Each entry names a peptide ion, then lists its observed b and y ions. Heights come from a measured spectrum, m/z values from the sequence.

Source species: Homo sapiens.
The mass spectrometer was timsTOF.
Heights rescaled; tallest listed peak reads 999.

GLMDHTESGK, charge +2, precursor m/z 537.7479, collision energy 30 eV
291.166 973 y3
420.209 705 y4
521.257 783 y5
554.239 411 b5
655.287 477 b6
658.315 888 y6
773.342 340 y7
784.329 320 b7
871.361 561 b8
904.383 999 y8
928.383 842 b9

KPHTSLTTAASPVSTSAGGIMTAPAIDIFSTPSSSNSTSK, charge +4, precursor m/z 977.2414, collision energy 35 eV
447.712 240 y9(2+)
498.236 172 y10(2+)
536.267 999 y5
541.752 136 y11(2+)
623.299 173 y6
646.354 119 b13(2+)
729.341 94 y14(2+)
740.394 116 b15(2+)
783.910 178 b16(2+)
819.428 96 b17(2+)
847.939 145 b18(2+)
876.450 156 b19(2+)
894.416 99 y9
932.992 145 b20(2+)
955.971 119 y19(2+)
995.464 169 y10
1021.491 80 y20(2+)
1049.036 54 b22(2+)
1082.496 71 y11
1084.554 111 b23(2+)
1095.579 148 b11
1135.054 79 y23(2+)
1229.564 104 y12
1282.655 99 b27(2+)
1339.197 207 b28(2+)
1342.649 110 y13
1406.189 65 y29(2+)
1570.760 94 y15

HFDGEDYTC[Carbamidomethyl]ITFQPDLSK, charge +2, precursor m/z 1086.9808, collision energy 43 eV
347.229 999 y3
400.162 912 b3
559.309 543 y5
586.226 582 b5
701.253 466 b6
935.483 349 y8
1208.598 301 y10

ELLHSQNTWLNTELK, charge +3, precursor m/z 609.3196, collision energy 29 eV
260.197 668 y2
389.239 379 y3
452.250 427 y7(2+)
462.233 765 b8(2+)
490.287 634 y4
493.277 806 b4
580.309 730 b5
604.330 531 y5
708.367 999 b6
717.414 606 y6
822.410 269 b7
903.493 896 y7
923.458 441 b8
1004.541 958 y8
1109.537 227 b9

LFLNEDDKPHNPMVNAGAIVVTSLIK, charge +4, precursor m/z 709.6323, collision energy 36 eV
260.197 178 y2
261.160 345 b2
373.281 212 y3
374.244 159 b3
460.313 318 y4
472.313 74 y9(2+)
488.287 157 b4
561.361 320 y5
617.329 144 b5
660.429 999 y6
662.320 294 b11(2+)
710.846 74 b12(2+)
732.356 135 b6
756.945 188 y15(2+)
759.497 853 y7
776.367 171 b13(2+)
825.901 199 b14(2+)
847.383 78 b7
872.582 239 y8
882.922 239 b15(2+)
918.441 93 b16(2+)
943.619 178 y9
946.952 440 b17(2+)
975.478 93 b8
982.470 362 b18(2+)
1000.640 163 y10
1039.012 171 b19(2+)
1071.677 68 y11
1174.618 74 y22(2+)
1185.720 70 y12
1188.604 104 b22(2+)
1323.633 186 b11
1420.686 74 b12

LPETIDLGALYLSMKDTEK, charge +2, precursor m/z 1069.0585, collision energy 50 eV
377.203 864 y3
492.230 988 y4
669.345 999 b6
782.429 539 b7
838.398 505 y7
910.488 539 b9
951.482 561 y8
1114.545 696 y9
1298.666 438 y11
1355.688 584 y12

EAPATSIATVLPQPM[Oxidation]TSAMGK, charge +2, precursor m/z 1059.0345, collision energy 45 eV
335.175 671 y3
406.212 882 y4
741.378 999 b8
838.380 835 y8
966.438 406 y9
1063.491 640 y10
1176.575 375 y11
1275.644 780 y12
1376.691 406 y13

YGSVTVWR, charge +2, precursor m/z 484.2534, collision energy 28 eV
221.092 229 b2
308.124 259 b3
361.198 267 y2
460.267 329 y3
561.314 369 y4
607.309 192 b6
660.383 563 y5
747.415 336 y6
793.388 137 b7
804.436 999 y7